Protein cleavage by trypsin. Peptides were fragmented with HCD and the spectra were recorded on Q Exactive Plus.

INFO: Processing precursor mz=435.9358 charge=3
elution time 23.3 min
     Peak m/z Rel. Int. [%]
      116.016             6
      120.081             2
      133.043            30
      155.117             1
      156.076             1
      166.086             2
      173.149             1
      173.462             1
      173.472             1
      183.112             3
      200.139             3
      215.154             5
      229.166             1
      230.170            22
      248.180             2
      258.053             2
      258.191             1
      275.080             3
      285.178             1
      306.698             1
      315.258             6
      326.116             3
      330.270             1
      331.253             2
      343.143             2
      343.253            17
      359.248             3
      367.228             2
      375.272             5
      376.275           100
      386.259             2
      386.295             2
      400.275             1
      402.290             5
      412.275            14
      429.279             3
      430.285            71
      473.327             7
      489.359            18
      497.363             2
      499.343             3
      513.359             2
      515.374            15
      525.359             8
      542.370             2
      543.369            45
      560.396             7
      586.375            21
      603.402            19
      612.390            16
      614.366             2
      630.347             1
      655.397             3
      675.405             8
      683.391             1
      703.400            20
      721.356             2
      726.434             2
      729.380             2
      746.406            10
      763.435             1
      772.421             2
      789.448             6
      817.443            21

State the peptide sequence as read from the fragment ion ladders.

The precursor is at m/z 435.9358, its charge is 3+, and its neutral mass is 1304.786 Da.

Beginning at water plus a proton (19.018), read the y ions from the C-terminus:
y1 376.275: +357.257 = K(+229.16)
y2 489.359: +113.084 = L/I
y3 603.402: +114.043 = N
y4 763.435: +160.033 = C(+57.02)
Remainder from the last y ion to MH+: 542.36 = an open gap

Start at 1.007 (a proton) and follow the b series from the N-terminus:
b1 343.253: +342.246 = L/I with the terminal +229.16
b2 430.285: +87.032 = S
b3 543.369: +113.084 = L/I
b4 703.400: +160.031 = C(+57.02)
b5 817.443: +114.043 = N
End of the b ladder to MH+ - H2O: 470.34 = possibly K(+229.16) + L/I

Record: peptide [TMT6plex]-ISLC[Carbamidomethyl]NIK[TMT6plex], matched; mass 1304.789 Da, calculated. The ladders do not distinguish L from I.

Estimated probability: 0.99
Fragment matches: [(376.275, "y1"), (489.359, "y2"), (603.402, "y3"), (763.435, "y4"), (343.253, "b1"), (430.285, "b2"), (543.369, "b3"), (703.400, "b4"), (817.443, "b5"), (359.248, "y1-17"), (586.375, "y3-17"), (746.406, "y4-17"), (412.275, "b2-18"), (525.359, "b3-18"), (315.258, "a1"), (402.290, "a2"), (515.374, "a3"), (675.405, "a4"), (789.448, "a5"), (275.080, "int. C[Carbamidomethyl]N"), (133.043, "imm C(cam)"), (230.170, "intact tag")]